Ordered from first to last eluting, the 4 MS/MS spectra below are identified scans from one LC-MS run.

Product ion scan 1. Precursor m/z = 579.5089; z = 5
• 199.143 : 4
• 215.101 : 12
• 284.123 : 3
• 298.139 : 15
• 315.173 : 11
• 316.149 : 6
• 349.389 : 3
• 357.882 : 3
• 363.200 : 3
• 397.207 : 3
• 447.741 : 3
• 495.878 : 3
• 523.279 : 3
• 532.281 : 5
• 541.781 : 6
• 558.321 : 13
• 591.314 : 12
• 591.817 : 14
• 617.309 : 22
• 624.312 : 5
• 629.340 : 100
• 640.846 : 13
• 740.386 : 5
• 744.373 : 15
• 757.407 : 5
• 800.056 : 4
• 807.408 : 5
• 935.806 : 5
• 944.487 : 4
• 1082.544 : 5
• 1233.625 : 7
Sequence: YSKNILDRQDPPSVVVTSHQAPGEKK
P(correct): 90%
Chemical formula: C126H205N37O41; Calculated monoisotopic mass: 2892.5094 Da; Intensity explained: 35%; Taxon: Homo sapiens; Stretches of unproven order: Y1-D10, P11-V14, T17-S18, Q20-A21, P22-K26
Assignments: [(284.123, "internal-PGE"), (447.741, "y(8)^2"), (541.781, "y(10)^2"), (558.321, "y(5)"), (591.314, "y(11)^2"), (591.817, "y(11)^2+i"), (617.309, "b(10)^2"), (640.846, "y(12)^2"), (740.386, "y(7)-NH3"), (757.407, "y(7)"), (807.408, "b(14)^2"), (1082.544, "y(10)"), (1233.625, "b(10)")]

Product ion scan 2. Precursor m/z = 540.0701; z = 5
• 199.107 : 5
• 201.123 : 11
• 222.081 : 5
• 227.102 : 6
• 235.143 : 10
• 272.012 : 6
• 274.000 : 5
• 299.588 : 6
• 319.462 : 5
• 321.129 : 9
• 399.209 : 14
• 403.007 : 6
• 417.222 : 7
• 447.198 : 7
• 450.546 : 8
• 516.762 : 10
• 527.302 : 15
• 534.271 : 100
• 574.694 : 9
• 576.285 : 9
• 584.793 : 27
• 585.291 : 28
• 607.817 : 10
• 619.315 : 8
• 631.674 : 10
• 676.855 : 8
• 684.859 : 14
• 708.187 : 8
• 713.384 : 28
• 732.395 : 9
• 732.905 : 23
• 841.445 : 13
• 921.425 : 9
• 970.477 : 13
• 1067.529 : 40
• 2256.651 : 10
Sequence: QSNNKYAASSYLSLTPEQWKSHR via the M+1 peak
P(correct): 85%
Chemical formula: C118H179N35O38; Calculated monoisotopic mass: 2694.3150 Da; Intensity explained: 65%; Stretches of unproven order: Q1-L12, S13-L14, S21-R23
Assignments: [(199.107, "internal-TP"), (201.123, "internal-LS"), (227.102, "internal-PE"), (399.209, "y(3)"), (527.302, "y(4)"), (534.271, "y(8)^2"), (576.285, "y(9)-NH3^2"), (584.793, "y(9)^2"), (585.291, "y(9)^2+i"), (684.859, "y(11)^2"), (713.384, "y(5)"), (732.395, "y(12)-H2O^2"), (841.445, "y(6)"), (970.477, "y(7)"), (1067.529, "y(8)")]

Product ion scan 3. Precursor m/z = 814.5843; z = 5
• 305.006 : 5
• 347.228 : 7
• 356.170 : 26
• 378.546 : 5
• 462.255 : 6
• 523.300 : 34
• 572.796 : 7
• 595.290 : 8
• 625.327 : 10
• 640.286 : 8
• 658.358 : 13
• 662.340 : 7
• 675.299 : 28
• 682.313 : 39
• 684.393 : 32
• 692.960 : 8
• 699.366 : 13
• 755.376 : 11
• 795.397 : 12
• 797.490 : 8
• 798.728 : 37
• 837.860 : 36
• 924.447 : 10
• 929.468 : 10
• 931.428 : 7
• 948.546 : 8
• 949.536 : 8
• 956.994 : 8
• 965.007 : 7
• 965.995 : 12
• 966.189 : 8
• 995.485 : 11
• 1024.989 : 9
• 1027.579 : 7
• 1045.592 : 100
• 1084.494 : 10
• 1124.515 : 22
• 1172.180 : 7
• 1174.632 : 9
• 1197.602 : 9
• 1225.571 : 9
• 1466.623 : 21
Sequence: AHFFTQGSAHSDTTADPAC[Carbamidomethyl]HASSSLTAHEPPLLYDLSK via the M+1 peak
P(correct): 90%
Chemical formula: C177H263N49O60S; Calculated monoisotopic mass: 4066.8756 Da; Intensity explained: 51%; Taxon: Homo sapiens; Stretches of unproven order: A1-F3, F4-H10, S11-D16, P17-H20, S22-H28, P31-L33, L36-K38
Assignments: [(347.228, "y(3)"), (356.170, "b(3)"), (462.255, "y(4)"), (523.300, "y(9)^2"), (625.327, "y(5)"), (699.366, "internal-PPLLYD"), (798.728, "y(22)^3"), (837.860, "b(16)^2"), (929.468, "y(17)^2"), (948.546, "y(8)"), (965.007, "y(18)^2"), (1027.579, "y(9)-H2O"), (1045.592, "y(9)"), (1084.494, "b(10)"), (1174.632, "y(10)"), (1197.602, "y(22)^2")]

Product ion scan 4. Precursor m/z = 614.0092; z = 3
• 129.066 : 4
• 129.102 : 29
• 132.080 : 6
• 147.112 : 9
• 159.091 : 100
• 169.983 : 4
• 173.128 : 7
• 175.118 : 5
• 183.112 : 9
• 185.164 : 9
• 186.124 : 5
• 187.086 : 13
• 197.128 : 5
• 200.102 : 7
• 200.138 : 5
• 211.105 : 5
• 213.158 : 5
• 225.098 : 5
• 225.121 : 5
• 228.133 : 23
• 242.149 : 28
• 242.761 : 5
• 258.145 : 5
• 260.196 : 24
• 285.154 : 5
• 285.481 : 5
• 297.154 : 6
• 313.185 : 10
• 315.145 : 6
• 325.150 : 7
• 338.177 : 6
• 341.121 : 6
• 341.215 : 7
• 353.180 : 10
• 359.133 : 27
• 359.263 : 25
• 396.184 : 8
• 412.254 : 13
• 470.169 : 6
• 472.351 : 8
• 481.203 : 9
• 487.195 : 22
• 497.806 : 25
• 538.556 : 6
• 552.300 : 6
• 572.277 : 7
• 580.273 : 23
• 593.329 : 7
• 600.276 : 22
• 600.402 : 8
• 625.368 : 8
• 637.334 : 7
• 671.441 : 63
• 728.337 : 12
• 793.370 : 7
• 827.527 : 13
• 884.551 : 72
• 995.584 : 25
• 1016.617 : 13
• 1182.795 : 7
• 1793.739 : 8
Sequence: DGWQLQVQGGVAQLVIK via the M+1 peak
P(correct): 90%
Chemical formula: C83H135N23O24; Calculated monoisotopic mass: 1838.0050 Da; Intensity explained: 70%; Taxon: Homo sapiens; Stretches of unproven order: D1-W3, V7-Q8, G10-V11
Assignments: [(129.102, "y(1)-H2O"), (147.112, "y(1)"), (159.091, "immonium W"), (185.164, "internal-LV-CO"), (200.102, "internal-AQ"), (200.138, "internal-QV-CO"), (213.158, "internal-LV"), (228.133, "internal-QV"), (242.149, "internal-QL"), (260.196, "y(2)"), (285.154, "internal-VQG"), (313.185, "internal-AQL"), (315.145, "internal-WQ"), (341.121, "b(3)-H2O"), (341.215, "internal-LQV"), (359.133, "b(3)"), (359.263, "y(3)"), (412.254, "internal-VAQL"), (470.169, "b(4)-NH3"), (472.351, "y(4)"), (487.195, "b(4)"), (572.277, "a(5)"), (600.276, "b(5)"), (600.402, "y(5)"), (671.441, "y(6)"), (728.337, "b(6)"), (827.527, "y(8)"), (884.551, "y(9)"), (995.584, "y(10)-NH3")]

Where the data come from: The material is from Homo sapiens. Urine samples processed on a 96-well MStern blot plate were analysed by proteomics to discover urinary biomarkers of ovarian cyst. Conditions of this sample: material: urine; method: MStern blot, Q Exactive, 75 min gradient, DDA. Proteins were proteolysed with trypsin. Fragmentation by HCD.